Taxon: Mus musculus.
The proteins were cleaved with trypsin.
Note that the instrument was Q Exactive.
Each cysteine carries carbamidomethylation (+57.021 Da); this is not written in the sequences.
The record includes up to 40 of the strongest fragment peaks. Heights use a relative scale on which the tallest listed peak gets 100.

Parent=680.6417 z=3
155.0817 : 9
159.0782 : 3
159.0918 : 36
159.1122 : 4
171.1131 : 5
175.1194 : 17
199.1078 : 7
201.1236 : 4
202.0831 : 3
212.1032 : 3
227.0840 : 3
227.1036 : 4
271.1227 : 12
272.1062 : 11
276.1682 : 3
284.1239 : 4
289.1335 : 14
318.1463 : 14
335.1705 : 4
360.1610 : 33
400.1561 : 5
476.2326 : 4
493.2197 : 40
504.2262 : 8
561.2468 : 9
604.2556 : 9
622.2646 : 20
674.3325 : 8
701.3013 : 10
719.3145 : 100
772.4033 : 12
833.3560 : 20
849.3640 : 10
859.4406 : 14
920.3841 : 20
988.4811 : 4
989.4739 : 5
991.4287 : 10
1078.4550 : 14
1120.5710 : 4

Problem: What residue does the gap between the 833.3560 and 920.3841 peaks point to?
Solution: The two peaks differ by 87.0281; this matches serine (S), residue mass 87.0320.

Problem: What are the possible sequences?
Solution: CKPGYWGLSASNPEGCTR
Est. probability: 99%

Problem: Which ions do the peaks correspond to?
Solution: internal-PG (155.0817) | internal-SA (159.0782) | immonium W (159.0918) | internal-GL (171.1131) | y(1) (175.1194) | internal-PE-CO (199.1078) | internal-LS (201.1236) | internal-SN (202.0831) | internal-NP (212.1032) | internal-PE (227.1036) | b(2)-H2O (271.1227) | b(2)-NH3 (272.1062) | y(2) (276.1682) | internal-PEG (284.1239) | b(2) (289.1335) | internal-PGY (318.1463) | y(6)++ (360.1610) | y(4) (493.2197) | internal-PGYW (504.2262) | internal-PGYWG (561.2468) | y(5)-H2O (604.2556) | y(5) (622.2646) | internal-PGYWGL (674.3325) | y(6)-H2O (701.3013) | y(6) (719.3145) | y(7) (833.3560) | b(7) (849.3640) | y(8) (920.3841) | y(9) (991.4287) | y(10) (1078.4550)